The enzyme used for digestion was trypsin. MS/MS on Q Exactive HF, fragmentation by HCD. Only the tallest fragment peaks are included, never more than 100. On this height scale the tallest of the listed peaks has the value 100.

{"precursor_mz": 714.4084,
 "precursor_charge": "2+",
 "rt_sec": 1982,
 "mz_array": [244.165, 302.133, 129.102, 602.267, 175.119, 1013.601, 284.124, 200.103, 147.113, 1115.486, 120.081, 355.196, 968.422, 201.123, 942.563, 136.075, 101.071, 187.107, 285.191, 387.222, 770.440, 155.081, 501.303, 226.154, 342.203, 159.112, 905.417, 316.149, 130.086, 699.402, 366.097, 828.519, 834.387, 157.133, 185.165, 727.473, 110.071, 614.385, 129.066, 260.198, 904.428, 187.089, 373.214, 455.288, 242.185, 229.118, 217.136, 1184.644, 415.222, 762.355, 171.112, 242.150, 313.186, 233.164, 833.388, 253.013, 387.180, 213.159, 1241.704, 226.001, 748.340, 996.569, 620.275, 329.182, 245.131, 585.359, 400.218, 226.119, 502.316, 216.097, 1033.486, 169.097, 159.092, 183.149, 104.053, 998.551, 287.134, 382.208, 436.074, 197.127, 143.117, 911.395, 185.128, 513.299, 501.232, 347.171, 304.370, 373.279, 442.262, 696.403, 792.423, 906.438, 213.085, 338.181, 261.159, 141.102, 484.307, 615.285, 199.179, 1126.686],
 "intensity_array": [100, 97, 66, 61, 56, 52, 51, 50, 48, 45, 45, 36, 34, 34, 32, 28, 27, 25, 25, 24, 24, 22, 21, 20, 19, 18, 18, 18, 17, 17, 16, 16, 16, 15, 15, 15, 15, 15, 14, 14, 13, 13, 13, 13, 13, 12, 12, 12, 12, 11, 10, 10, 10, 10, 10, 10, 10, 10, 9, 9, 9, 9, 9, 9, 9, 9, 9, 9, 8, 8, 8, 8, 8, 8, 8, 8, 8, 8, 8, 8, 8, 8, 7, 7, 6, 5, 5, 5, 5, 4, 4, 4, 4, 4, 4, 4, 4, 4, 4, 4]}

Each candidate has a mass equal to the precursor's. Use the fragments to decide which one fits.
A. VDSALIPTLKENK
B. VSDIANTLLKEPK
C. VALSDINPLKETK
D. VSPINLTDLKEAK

VSDIANTLLKEPK, option B. Matched fragment ions of the b and y series: 6 for A, 15 for B, 3 for C and 3 for D.

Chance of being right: 99%
Identified fragments:
- 244.165: y2
- 302.133: b3
- 129.102: y1-H2O
- 1013.601: y9
- 284.124: b3-H2O
- 147.113: y1
- 355.196: y3-H2O
- 942.563: y8
- 187.107: b2
- 387.222: a4
- 501.303: y4
- 226.154: y2-H2O
- 159.112: a2
- 316.149: SDI internal
- 130.086: y1-NH3
- 828.519: y7
- 727.473: y6
- 614.385: y5
- 373.214: y3
- 1184.644: b11
- 415.222: b4
- 1241.704: y11
- 996.569: y9-NH3
- 329.182: NTL internal
- 400.218: IANT internal
- 169.097: b2-H2O
- 287.134: ANT internal
- 1126.686: y10